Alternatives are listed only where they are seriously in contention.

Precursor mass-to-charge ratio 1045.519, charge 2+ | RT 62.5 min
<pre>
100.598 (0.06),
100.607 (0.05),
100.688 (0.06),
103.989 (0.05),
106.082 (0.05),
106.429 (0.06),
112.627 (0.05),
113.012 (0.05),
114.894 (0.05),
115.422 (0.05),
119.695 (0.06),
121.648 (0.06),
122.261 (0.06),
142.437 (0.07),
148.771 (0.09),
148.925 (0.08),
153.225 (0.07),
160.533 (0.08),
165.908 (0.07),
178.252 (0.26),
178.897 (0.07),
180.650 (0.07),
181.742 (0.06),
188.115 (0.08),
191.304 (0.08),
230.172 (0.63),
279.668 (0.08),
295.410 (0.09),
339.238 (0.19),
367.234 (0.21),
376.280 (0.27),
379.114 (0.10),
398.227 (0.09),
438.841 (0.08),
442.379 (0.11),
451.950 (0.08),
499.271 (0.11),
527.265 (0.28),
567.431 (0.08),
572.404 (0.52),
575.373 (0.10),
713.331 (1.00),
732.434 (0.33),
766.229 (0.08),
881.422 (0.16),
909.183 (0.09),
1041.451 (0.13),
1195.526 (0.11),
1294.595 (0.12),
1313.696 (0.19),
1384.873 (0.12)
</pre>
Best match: (tmt)-HC(cam)ADPAC(cam)M(ox)AVC(cam)PVK(tmt)
How sure: very high
Chemical formula: C81[13C]8H146N22[15N]2O25S4; Theoretical neutral mass: 2088.9983 Da; Intensity explained: 61%; Bonds covered: 8 of 13; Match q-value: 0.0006; Source protein: 4Fe-4S ferredoxin iron-sulfur binding domain protein (Dhaf_3360, B8G2M8); Location: 103-116; Organism: Desulfitobacterium hafniense; Termini: one end was not made by the enzyme; Residues the ladder does not order: A3-D4, P5-A6, M8-V10, P12-V13
Explained peaks:
376.28,y1
572.40,y3
732.43,y4
367.23,b1
527.27,b2
713.33,b4
881.42,b6
1041.45,b7
1313.70,y10-CH4SO
1195.53,b9-CH4SO
1294.60,b10-CH4SO
339.24,a1
499.27,a2
379.11,int. AC(cam)M(ox)
230.17,intact tag

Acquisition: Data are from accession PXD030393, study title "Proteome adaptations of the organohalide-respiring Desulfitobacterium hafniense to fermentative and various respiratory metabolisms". Derived from Desulfitobacterium hafniense DCB-2. Recorded for this sample: strain: DCB-2; material: cells; extract: OFF-Gel peptide fraction; fraction: 09. The sample was digested using trypsin. The fragmentation method was HCD, and the measurements were made on Orbitrap Fusion Lumos.